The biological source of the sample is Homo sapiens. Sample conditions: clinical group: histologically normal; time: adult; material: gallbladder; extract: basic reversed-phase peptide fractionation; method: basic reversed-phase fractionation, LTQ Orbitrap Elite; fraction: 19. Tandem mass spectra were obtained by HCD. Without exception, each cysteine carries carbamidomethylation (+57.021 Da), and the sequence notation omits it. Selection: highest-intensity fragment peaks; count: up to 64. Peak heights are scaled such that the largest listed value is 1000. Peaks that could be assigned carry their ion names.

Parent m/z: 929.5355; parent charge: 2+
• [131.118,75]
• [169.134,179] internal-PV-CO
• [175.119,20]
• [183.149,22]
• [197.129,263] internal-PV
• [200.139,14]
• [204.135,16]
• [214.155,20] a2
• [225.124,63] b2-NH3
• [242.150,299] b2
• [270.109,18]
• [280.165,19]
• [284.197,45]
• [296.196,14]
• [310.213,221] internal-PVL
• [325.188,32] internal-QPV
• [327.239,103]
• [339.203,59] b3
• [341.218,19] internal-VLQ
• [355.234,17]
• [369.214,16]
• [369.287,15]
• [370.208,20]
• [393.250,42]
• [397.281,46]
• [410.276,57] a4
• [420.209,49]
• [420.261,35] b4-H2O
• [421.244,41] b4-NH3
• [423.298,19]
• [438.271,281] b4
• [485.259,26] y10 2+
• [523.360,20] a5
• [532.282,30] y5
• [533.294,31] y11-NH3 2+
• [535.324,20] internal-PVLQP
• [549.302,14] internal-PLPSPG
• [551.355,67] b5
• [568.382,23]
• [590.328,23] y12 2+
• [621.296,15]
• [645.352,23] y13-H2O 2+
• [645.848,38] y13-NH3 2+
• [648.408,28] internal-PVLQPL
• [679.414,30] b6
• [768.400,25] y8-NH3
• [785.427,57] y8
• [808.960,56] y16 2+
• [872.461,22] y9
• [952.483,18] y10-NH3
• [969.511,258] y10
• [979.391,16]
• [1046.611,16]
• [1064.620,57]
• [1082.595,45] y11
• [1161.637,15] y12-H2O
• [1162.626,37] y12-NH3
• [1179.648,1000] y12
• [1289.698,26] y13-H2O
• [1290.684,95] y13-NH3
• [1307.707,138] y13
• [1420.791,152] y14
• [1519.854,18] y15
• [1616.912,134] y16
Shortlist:
1. LQPVLQPLPSPGVGGKRD - 99%
Mods: none | Formula: C83H140N24O24 | Calculated mass: 1857.0472 Da | Error: +5.0 ppm | Backbone bonds with an ion: 10 of 17 | Source protein: Collagen alpha-3(VI) chain (COL6A3, P12111) | Protein positions: 1216-1233 | Measured neutral mass: 1857.056 Da